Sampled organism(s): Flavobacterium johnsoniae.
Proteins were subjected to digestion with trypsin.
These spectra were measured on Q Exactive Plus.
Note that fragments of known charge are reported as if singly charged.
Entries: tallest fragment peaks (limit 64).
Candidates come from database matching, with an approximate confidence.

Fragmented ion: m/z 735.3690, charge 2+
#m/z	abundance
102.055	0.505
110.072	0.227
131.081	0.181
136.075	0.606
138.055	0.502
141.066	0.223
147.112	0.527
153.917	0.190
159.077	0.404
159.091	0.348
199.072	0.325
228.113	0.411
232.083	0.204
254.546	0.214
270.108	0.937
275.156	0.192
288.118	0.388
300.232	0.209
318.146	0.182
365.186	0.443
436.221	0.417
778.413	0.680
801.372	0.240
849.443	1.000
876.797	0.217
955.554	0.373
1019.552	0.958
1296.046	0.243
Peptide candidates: {"ASEYGLATQIAAM[+15.9949]K": "99%"}
Mods: oxidation on M13 | Molecular formula: C63H104N16O22S | Calculated monoisotopic mass: 1468.7232 Da | Backbone bonds with an ion: 8 of 13 | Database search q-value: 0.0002 | From protein: Dipeptidyl-peptidase (SAMN05444388_103407, A0A1M5LBB3) | Position in protein: 460-473 | Protein's organism: Flavobacterium johnsoniae | Stretches of unproven order: A1-S2, G5-L6, T8-I10, A12-M13
Peak labels: immonium E 102.06; a2 131.08; immonium Y 136.08; b2-18 141.07; y1 147.11; b2 159.08; b3-18 270.11; b3 288.12; y3 365.19; y4 436.22; y7 778.41; y8 849.44; y10-64 955.55; y10 1019.55